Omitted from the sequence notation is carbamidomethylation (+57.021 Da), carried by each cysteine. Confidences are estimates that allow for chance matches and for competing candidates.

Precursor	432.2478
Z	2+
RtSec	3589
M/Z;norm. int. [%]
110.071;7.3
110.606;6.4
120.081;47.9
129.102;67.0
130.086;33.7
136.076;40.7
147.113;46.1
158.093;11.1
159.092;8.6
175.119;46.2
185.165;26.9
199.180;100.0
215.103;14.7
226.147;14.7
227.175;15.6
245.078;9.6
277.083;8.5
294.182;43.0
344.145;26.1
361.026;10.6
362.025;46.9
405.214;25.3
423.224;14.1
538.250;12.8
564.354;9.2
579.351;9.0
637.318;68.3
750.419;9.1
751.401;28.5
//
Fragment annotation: y1 +K = 147.11, y2 +F = 294.18, y3 +E = 423.22, y4 +D = 538.25, y5 +V = 637.32, b2 +LI = 227.18, y1-H2O = 129.10, y1-NH3 = 130.09, y3-H2O = 405.21, a2 = 199.18, VD internal = 215.10, DE internal = 245.08, VDE internal = 344.15, Imm-F = 120.08
Likeliest peptide: LIVDEFK
Assignment confidence: very strong, 99%
Mass error: +1.2 ppm
Matched intensity: 65%
Residues whose order the peaks leave open: none

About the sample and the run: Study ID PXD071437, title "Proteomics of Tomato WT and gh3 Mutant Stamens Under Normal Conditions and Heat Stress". The sample was sourced from Solanum lycopersicum. Recorded for this sample: strain: Micro-Tom; material: stamens from 10 mm floral buds. Digestion protease: trypsin. Source instrument: Q Exactive.